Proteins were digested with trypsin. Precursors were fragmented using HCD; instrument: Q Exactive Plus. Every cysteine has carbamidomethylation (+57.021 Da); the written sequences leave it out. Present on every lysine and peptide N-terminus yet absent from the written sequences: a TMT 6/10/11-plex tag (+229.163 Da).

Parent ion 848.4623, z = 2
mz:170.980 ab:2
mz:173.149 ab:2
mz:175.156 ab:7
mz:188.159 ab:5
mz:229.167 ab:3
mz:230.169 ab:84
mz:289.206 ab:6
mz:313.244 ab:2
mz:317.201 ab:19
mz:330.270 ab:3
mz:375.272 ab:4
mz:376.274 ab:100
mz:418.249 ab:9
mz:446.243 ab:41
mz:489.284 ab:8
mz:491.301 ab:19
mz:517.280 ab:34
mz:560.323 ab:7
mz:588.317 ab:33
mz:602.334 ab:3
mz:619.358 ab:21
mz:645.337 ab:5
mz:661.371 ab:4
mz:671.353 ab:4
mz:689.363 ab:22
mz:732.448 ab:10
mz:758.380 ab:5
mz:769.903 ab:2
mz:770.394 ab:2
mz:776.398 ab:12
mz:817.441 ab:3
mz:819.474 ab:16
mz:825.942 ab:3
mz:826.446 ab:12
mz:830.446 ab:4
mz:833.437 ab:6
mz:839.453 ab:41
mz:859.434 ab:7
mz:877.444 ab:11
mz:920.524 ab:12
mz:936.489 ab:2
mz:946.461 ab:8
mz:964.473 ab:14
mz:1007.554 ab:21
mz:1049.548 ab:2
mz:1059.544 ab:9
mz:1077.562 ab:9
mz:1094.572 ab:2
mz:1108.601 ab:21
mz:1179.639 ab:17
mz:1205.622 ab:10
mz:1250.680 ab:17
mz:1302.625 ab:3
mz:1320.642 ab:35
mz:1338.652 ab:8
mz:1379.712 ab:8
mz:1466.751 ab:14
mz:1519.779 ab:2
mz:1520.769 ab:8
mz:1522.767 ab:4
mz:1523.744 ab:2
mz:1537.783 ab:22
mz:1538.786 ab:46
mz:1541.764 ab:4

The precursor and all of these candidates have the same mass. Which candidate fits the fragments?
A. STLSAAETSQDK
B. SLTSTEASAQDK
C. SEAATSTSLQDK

The answer is C. Looking at matched b and y ions, we get 10 for A, 8 for B and 22 for C.

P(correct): 99%
Identified fragments:
230.17  tag ion
289.21  a(1)
317.20  b(1)
376.27  y(1)
418.25  a(2)
446.24  b(2)
489.28  a(3)
491.30  y(2)
517.28  b(3)
560.32  a(4)
588.32  b(4)
602.33  y(3)-NH3
619.36  y(3)
661.37  a(5)
671.35  b(5)-H2O
689.36  b(5)
732.45  y(4)
758.38  b(6)-H2O
776.40  b(6)
819.47  y(5)
839.45  precursor-H2O++
859.43  b(7)-H2O
877.44  b(7)
920.52  y(6)
946.46  b(8)-H2O
964.47  b(8)
1007.55  y(7)
1059.54  b(9)-H2O
1077.56  b(9)
1108.60  y(8)
1179.64  y(9)
1205.62  b(10)
1250.68  y(10)
1302.63  b(11)-H2O
1320.64  b(11)
1379.71  y(11)